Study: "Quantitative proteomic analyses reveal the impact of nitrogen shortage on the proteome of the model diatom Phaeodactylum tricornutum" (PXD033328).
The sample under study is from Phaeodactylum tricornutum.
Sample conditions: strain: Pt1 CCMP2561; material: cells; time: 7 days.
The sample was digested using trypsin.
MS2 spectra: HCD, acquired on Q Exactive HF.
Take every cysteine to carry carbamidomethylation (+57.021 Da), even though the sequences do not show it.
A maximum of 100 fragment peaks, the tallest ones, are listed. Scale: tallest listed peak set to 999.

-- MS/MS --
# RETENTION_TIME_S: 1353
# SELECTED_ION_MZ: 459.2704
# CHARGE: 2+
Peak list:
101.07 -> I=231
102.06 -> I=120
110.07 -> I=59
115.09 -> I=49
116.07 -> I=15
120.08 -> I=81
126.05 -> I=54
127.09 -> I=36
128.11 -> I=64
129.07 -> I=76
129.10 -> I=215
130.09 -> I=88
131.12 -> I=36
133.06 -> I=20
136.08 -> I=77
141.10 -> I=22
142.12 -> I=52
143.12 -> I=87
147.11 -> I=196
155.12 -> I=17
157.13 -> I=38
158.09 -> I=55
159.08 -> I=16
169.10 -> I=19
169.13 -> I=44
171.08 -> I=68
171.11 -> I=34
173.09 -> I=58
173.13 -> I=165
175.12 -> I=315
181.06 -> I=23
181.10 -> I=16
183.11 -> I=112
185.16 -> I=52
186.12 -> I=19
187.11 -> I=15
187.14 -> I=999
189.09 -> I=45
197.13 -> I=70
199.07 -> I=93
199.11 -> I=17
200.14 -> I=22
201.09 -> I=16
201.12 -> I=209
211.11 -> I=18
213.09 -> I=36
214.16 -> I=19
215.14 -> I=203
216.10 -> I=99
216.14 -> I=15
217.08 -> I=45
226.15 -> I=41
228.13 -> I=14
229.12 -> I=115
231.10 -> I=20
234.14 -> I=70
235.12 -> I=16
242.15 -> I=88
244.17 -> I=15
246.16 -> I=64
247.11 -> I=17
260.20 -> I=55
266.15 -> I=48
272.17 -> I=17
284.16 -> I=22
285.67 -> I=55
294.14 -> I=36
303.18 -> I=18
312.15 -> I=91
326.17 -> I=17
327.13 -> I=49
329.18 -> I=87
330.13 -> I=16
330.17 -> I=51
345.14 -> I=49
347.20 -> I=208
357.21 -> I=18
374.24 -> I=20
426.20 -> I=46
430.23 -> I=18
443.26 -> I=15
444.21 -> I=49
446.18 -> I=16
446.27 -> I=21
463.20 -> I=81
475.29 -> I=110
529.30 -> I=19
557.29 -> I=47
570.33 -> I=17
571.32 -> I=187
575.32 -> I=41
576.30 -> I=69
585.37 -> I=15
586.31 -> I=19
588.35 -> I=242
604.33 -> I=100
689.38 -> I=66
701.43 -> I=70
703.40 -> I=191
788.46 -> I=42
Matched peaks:
imm. E 102.06
y1-H2O 129.10
y1-NH3 130.09
y1 147.11
a2 187.14
b2-H2O 197.13
b2 215.14
b2 13C 216.14
y2 260.20
ETN-H2O internal 327.13
TNI internal 329.18
ETN internal 345.14
y3-NH3 357.21
y3 374.24
VETN internal 444.21
y4 475.29
y5-H2O 586.31
y5 604.33
y6 703.40
Hits:
  TLVETNIK	very strong, 99%
Modified residues: none | Molecular formula: C40H72N10O14 | Precursor mass error: +3.6 ppm | Explained intensity: 36% | Cleavages seen: 6 of 7 | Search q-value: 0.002 | Protein: Small ribosomal subunit protein uS4c (rps4, A0T0H2) | Taxon: Phaeodactylum tricornutum | Observed mass: 916.526 Da
Probable second peptide in the scan: ESLQITAR/2 at m/z 459.26, with y1 175.12, b2 217.08, y2 246.16, y3 347.20, y5 588.35, y6 701.43, y7 788.46